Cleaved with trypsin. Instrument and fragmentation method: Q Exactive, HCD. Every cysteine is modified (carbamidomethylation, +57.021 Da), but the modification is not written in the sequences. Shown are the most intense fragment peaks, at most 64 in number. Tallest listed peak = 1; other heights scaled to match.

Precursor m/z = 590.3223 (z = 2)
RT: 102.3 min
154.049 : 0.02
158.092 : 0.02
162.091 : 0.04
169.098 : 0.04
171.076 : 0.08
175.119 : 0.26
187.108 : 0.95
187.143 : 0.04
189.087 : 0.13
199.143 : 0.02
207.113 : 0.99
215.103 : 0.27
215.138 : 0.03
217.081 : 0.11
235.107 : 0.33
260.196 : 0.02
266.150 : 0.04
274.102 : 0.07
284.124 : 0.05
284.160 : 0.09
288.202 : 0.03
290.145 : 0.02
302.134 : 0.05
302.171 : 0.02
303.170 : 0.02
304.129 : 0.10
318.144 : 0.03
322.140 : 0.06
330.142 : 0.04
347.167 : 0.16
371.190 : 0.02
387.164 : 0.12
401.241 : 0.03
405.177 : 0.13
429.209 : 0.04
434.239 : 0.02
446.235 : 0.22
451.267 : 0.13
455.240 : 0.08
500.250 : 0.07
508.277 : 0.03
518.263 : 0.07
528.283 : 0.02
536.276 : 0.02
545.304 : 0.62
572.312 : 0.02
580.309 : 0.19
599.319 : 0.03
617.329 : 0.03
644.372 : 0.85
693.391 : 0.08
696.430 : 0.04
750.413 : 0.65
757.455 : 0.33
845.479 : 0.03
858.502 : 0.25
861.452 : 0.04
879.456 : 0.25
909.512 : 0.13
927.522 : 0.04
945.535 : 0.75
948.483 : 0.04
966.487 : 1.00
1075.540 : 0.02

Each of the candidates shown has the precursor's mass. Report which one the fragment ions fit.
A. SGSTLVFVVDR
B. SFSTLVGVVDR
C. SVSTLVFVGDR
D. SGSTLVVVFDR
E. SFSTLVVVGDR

Candidate E. Counting the matched b and y ions gives 2 for A, 10 for B, 5 for C, 4 for D and 12 for E.

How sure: 0.99
Matched peaks:
175.119,y1
290.145,y2
347.167,y3
446.235,y4
545.304,y5
644.372,y6
757.455,y7
858.502,y8
945.535,y9
235.107,b2
322.140,b3
536.276,b5
158.092,y1-17
330.142,y3-17
429.209,y4-17
927.522,y9-18
304.129,b3-18
405.177,b4-18
518.263,b5-18
617.329,b6-18
207.113,a2
508.277,a5
171.076,internal ST-18
187.143,internal TL-28
189.087,internal ST
199.143,internal VV
215.138,internal TL
284.160,internal STL-18
302.171,internal STL
371.190,internal VVGD
401.241,internal STLV